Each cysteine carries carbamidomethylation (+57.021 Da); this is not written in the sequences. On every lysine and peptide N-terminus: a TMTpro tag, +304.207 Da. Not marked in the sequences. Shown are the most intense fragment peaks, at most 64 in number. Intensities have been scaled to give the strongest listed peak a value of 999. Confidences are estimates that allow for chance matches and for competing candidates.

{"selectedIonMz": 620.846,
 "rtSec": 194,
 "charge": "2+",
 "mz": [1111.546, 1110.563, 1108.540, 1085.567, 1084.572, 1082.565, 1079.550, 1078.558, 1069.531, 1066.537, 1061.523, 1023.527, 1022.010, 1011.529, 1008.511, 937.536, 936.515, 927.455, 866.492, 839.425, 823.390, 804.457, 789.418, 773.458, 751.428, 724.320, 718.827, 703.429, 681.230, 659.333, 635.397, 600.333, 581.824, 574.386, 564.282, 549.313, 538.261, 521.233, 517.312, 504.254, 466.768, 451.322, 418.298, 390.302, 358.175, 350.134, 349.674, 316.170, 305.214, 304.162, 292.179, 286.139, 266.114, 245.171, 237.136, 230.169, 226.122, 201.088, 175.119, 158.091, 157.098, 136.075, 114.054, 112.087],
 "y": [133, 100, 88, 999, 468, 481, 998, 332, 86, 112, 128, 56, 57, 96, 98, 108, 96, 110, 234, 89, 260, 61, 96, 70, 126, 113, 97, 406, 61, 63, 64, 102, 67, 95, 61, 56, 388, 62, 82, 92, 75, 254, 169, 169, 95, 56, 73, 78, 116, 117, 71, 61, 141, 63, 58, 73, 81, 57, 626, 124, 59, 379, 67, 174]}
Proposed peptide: IVGEYAER
Estimated probability: 0.99
Modifications: only the fixed ones
Calculated monoisotopic mass: 1239.6784 Da
Matched intensity: 36%
Bond coverage: 7 of 7
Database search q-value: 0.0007
Specificity: one end was not made by the enzyme
Order taken from the database: none
Fragment annotation:
immonium R-NH3	112.087
immonium Y	136.075
y1-NH3	158.091
y1	175.119
VGE internal	286.139
y2	304.162
whole tag	305.214
GEY internal	350.134
y3-NH3	358.175
a1	390.302
b1	418.298
y4-NH3	521.233
y4	538.261
b3	574.386
b4	703.429
y6	724.320
y7	823.390
b5	866.492
b6	937.536

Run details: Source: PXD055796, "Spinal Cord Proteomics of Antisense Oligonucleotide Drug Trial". Sample origin: Homo sapiens. Conditions of this sample: run type: fraction series; material: spinal cord tissue; extract: high-pH reversed-phase peptide fraction; fraction: 60. Enzyme: trypsin. How were the spectra acquired? On Orbitrap Astral, using HCD.